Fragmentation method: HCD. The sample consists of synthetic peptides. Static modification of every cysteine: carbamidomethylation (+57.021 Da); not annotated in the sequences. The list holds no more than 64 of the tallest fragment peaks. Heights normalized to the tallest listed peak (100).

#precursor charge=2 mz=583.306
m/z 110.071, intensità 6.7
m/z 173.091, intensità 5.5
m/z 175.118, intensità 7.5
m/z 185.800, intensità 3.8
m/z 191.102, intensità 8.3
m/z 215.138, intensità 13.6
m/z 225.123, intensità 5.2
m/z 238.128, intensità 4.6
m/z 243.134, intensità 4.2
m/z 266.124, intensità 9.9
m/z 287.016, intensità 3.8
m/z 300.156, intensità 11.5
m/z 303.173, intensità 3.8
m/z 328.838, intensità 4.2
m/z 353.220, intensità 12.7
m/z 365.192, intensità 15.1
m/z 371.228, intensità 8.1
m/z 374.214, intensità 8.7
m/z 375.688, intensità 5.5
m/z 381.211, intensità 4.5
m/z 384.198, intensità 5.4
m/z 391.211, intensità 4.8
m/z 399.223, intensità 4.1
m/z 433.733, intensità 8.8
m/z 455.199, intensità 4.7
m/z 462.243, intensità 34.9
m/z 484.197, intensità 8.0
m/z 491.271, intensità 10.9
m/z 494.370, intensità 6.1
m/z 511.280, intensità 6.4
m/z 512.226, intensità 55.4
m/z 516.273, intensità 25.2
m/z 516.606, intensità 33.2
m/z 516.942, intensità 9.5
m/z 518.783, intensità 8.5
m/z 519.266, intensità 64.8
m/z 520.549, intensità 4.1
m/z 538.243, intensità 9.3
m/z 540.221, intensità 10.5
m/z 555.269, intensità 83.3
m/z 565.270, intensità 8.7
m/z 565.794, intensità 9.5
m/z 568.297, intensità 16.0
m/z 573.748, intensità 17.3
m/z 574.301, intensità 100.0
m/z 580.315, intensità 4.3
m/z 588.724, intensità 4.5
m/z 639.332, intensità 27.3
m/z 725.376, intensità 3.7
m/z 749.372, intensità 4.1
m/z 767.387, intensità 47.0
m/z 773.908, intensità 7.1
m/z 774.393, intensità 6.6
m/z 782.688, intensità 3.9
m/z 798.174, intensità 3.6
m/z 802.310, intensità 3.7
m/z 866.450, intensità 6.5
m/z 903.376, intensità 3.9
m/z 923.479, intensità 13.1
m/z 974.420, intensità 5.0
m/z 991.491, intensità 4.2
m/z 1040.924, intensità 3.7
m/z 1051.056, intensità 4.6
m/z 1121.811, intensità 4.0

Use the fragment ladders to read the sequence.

With m/z 583.306 and charge 2+, the precursor has a neutral mass of 1164.597 Da.

Stepping through the y ions from the C-terminus, beginning from water plus a proton (19.018):
y1 175.118: +156.100 = R
y2 303.173: +128.055 = Q
y3 374.214: +71.041 = A
y4 511.280: +137.066 = H
y5 568.297: +57.017 = G
y6 639.332: +71.035 = A
y7 767.387: +128.055 = Q
y8 866.450: +99.063 = V
y9 923.479: +57.029 = G
Step from the last y ion to MH+: 242.13 = a gap consistent with E + L/I, or K + N

Reading from the N-terminal end, the b series starts at a proton (1.007):
b2 243.134: +242.127 = a gap consistent with E + L/I, or K + N
b3 300.156: +57.022 = G
b4 399.223: +99.067 = V
b 991.491: +592.268 = an open gap
(MH+ - H2O) less the final b ion: 156.10 = R

What the steps support is <242.127>GVQAGHAQR; they leave the rest open.

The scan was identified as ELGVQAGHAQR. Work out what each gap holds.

EL accounts for the 242.127 gap (calc. 242.127).
The whole peptide comes to 1164.600 Da, against 1164.597 measured.

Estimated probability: 99%
Peak annotations:
  175.118 y1
  303.173 y2
  374.214 y3
  511.280 y4
  568.297 y5
  639.332 y6
  767.387 y7
  384.198 y7++
  866.450 y8
  433.733 y8++
  923.479 y9
  462.243 y9++
  518.783 y10++
  243.134 b2
  300.156 b3
  399.223 b4
  991.491 b10
  375.688 y7-NH3++
  225.123 b2-H2O
  381.211 b4-H2O
  580.315 b6-H2O
  774.393 b8-H2O
  215.138 a2
  371.228 a4
  574.301 precursor-H2O++
  266.124 int. AGH
  110.071 imm(H)